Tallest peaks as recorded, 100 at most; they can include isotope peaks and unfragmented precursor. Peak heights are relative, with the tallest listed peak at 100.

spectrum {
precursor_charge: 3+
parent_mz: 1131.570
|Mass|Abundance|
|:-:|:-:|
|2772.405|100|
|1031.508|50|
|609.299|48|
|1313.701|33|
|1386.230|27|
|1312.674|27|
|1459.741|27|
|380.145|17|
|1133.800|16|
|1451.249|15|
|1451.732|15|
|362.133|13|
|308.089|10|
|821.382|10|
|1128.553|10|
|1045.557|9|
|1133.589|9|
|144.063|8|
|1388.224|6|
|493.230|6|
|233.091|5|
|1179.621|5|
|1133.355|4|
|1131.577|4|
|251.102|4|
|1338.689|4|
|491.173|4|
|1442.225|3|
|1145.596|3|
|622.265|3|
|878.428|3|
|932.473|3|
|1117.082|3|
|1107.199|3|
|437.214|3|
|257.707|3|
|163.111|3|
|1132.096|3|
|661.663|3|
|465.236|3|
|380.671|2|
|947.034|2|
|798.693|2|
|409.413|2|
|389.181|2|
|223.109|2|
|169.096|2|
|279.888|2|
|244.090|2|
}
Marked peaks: 169.096 int(PA); 223.109 a2; 233.091 b2-H2O; 251.102 b2; 362.133 b3-H2O; 380.145 b3; 465.236 a4; 493.230 b4; 609.299 y5; 622.265 b5; 821.382 y7; 1031.508 y9; 1312.674 y12; 1386.230 y25 2+; 1442.225 y26-NH3 2+
Assignment: YSEIEPSTEGEVIYRVLDPAIPIPDPYSSR
Conf.: 0.90
Modifications: none
Elemental formula: C153H234N36O51
Theoretical neutral mass: 3391.6824 Da
Protein: Laminin subunit beta-2 (LAMB2, P55268)
Residues: 206-235
Residues whose order the peaks leave open: Y1-S2, P6-D18, P19-I21, P22-I23, P24-D25, P26-R30

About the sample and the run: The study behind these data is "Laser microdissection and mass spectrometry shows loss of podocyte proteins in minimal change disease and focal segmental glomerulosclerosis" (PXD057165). Origin (species): Homo sapiens. Sample conditions: material: kidney glomeruli (laser-microdissected, FFPE biopsy); clinical group: primary focal segmental glomerulosclerosis. Digestion of the proteins employed trypsin. The instrument used was Q Exactive.